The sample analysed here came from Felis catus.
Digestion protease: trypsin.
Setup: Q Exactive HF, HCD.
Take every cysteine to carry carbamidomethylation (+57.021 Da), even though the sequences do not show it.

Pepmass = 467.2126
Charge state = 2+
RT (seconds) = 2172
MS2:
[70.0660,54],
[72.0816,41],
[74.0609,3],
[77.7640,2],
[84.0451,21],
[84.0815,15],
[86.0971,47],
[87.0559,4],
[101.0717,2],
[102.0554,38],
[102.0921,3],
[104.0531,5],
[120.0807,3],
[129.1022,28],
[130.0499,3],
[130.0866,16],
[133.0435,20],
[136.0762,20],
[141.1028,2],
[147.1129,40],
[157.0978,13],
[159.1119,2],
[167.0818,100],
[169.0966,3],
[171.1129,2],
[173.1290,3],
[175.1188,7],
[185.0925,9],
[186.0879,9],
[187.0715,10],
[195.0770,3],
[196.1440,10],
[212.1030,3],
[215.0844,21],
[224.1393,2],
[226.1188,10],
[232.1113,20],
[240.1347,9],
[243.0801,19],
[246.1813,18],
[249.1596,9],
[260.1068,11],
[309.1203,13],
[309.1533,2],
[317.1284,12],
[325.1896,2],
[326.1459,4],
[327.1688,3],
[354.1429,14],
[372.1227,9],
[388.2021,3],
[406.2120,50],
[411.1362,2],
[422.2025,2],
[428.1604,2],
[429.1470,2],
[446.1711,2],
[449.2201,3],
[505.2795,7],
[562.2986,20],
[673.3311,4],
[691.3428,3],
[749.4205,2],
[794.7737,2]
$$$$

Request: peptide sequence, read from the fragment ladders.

Precursor: m/z 467.2126; charge: 2+; neutral mass: 932.411 Da.

The y ions, taken from the C-terminus, build up from water plus a proton (19.018):
y1 147.1129: +128.0951 = K
y2 246.1813: +99.0684 = V
y3 406.2120: +160.0307 = C(+57.02)
y4 505.2795: +99.0675 = V
y5 562.2986: +57.0191 = G
y6 691.3428: +129.0442 = E
Beyond the last y ion, up to the whole peptide (MH+): 242.08 = a gap that this step does not resolve

b series read N-terminus first; origin at a proton (1.007):
b? 243.0801: +242.0728 = a gap that this step does not resolve
b? 372.1227: +129.0426 = E
b? 429.1470: +57.0243 = G

Together the steps give {242.0728}EGVCVK, with each open stretch written as its mass.

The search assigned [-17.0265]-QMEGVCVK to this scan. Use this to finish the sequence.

- [-17.0265]-QM: calculated 242.073, observed 242.0728
The peptide's calculated mass is 932.410 Da.

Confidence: 0.99
Assignments:
147.1129,y1
246.1813,y2
406.2120,y3
505.2795,y4
562.2986,y5
691.3428,y6
243.0801,b2
372.1227,b3
429.1470,b4
129.1022,y1-H2O
130.0866,y1-NH3
388.2021,y3-H2O
673.3311,y6-H2O
411.1362,b4-H2O
84.0451,a1
215.0844,a2
317.1284,GVC internal
446.1711,EGVC internal
72.0816,imm. V
84.0815,imm. K-NH3
101.0717,imm. Q
102.0554,imm. E
104.0531,imm. M
133.0435,imm. C(cam)